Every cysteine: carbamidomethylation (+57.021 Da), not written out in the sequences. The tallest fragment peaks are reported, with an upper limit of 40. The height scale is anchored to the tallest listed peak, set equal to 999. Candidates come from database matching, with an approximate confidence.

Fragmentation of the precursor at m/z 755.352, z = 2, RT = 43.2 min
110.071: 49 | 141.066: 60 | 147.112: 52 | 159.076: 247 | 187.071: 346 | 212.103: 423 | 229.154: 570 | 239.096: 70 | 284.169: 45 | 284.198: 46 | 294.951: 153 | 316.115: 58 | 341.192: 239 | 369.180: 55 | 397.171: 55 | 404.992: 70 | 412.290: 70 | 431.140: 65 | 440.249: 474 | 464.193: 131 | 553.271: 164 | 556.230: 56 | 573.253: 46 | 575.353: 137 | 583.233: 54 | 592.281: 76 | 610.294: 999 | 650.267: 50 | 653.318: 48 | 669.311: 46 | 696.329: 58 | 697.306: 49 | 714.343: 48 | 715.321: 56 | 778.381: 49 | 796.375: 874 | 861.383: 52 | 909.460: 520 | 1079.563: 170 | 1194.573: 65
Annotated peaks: 110.071 (imm(H)); 147.112 (y1); 159.076 (a2); 187.071 (b2); 284.169 (y2); 284.198 (int GLL); 316.115 (b3); 341.192 (y3); 431.140 (b4); 553.271 (y5); 583.233 (b6-H2O); 592.281 (y6-H2O); 610.294 (y6); 653.318 (y12-H2O(2+)); 697.306 (b7-NH3); 796.375 (y7); 909.460 (y8); 1079.563 (y10)
Likeliest peptide: GEEN[+0.9840]GLLWGPDGHK
Estimated confidence: 99%
Calculated mass: 1508.6896 Da
Bonds covered: 10 of 13
Organism: Homo sapiens
Residues the ladder does not order: G1-E2, G5-L6, P10-D11

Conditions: The sample derives from Homo sapiens. Proteolytic enzyme: trypsin. Fragmentation | HCD.